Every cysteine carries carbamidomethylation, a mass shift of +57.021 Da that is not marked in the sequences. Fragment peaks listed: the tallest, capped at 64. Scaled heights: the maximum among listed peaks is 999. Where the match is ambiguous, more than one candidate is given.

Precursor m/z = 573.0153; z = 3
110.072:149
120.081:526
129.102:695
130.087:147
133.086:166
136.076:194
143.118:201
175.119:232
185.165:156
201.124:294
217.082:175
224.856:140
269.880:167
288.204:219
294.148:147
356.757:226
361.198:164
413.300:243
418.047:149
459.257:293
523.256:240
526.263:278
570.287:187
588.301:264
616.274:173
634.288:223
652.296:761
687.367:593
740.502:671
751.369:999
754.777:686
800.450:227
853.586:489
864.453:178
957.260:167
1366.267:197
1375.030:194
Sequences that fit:
#1 KIKSLVALLVETQM[Oxidation]K | 0.90
PTMs: oxidation on M14
Formula: C77H141N19O22S
Precursor mass error: +1.2 ppm
Matched intensity: 53%
Bonds covered: 6 of 14
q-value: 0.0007
Precursor neutral mass: 1716.024 Da
Peak assignments: 129.10 [y1-H2O], 130.09 [y1-NH3], 294.15 [y2], 459.26 [y4-CH4SO], 523.26 [y4], 588.30 [y5-CH4SO], 634.29 [y5-H2O], 652.30 [y5], 687.37 [y6-CH4SO], 740.50 [b7], 751.37 [y6], 800.45 [y7-CH4SO], 853.59 [b8], 864.45 [y7]

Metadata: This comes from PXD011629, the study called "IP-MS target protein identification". Sample conditions: material: SDS-PAGE gel band of immunoprecipitate; treatment: immunoprecipitation with monoclonal antibody; extract: antibody pull-down, in-gel digest. The protein sample was treated with trypsin for digestion. The method of fragmentation was HCD.